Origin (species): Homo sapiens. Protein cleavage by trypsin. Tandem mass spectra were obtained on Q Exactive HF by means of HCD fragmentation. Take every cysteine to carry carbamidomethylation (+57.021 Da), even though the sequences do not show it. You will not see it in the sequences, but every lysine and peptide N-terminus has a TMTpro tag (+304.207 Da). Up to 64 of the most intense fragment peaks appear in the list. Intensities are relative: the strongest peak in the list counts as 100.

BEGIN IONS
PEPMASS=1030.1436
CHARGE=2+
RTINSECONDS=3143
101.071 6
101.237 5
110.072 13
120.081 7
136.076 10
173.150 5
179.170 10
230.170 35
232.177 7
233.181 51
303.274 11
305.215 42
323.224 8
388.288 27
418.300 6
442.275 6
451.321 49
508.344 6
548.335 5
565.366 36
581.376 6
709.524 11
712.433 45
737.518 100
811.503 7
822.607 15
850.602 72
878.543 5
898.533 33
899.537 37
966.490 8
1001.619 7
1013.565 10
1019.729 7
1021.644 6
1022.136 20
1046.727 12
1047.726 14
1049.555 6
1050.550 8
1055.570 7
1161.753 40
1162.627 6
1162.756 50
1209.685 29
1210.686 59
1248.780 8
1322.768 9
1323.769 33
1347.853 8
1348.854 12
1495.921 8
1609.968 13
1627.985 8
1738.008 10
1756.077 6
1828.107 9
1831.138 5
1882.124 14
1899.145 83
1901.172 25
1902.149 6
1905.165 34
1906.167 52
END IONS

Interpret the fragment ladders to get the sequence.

The precursor m/z of 1030.1436 at charge 2+ translates to a neutral mass of 2058.273 Da.

In the y series, reading runs from the C-terminus and begins at water plus a proton (19.018):
y1 451.321: +432.303 = K(+304.21)
y2 565.366: +114.045 = N
y3 712.433: +147.067 = F
y4 811.503: +99.070 = V
y5 898.533: +87.030 = S
y6 1013.565: +115.032 = D
y8 1209.685: +196.120 = tentatively P + V, order unknown
y9 1322.768: +113.083 = L/I
Remainder from the last y ion to MH+: 736.51 = K(+304.21) with the terminal +304.21

b ladder, starting at 1.007 for a proton, read from the N-terminus:
b1 737.518: +736.511 = K(+304.21) with the terminal +304.21
b2 850.602: +113.084 = L/I
b4 1046.727: +196.125 = tentatively P + V, order unknown
b5 1161.753: +115.026 = D
b6 1248.780: +87.027 = S
b7 1347.853: +99.073 = V
From the last b ion to the whole peptide (MH+ - H2O): 693.42 = a stretch of undetermined residues

These singly charged ions give only part of the sequence: KL<gap 196.125>DSVFNK. L is written for L/I.

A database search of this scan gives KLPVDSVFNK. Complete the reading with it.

- PV: calculated 196.121, observed 196.125
Whole peptide: calculated 2058.266 Da, measured 2058.273.

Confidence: high
Annotated peaks: 451.32 = y1, 565.37 = y2, 712.43 = y3, 811.50 = y4, 898.53 = y5, 1013.57 = y6, 1209.69 = y8, 1322.77 = y9, 737.52 = b1, 850.60 = b2, 1046.73 = b4, 1161.75 = b5, 581.38 = b5 2+, 1248.78 = b6, 1347.85 = b7, 548.34 = y2-NH3, 709.52 = a1, 822.61 = a2, 120.08 = imm F, 305.22 = tag ion, 899.54 = y5 13C, 1047.73 = b4 13C, 1162.76 = b5 13C, 1348.85 = b7 13C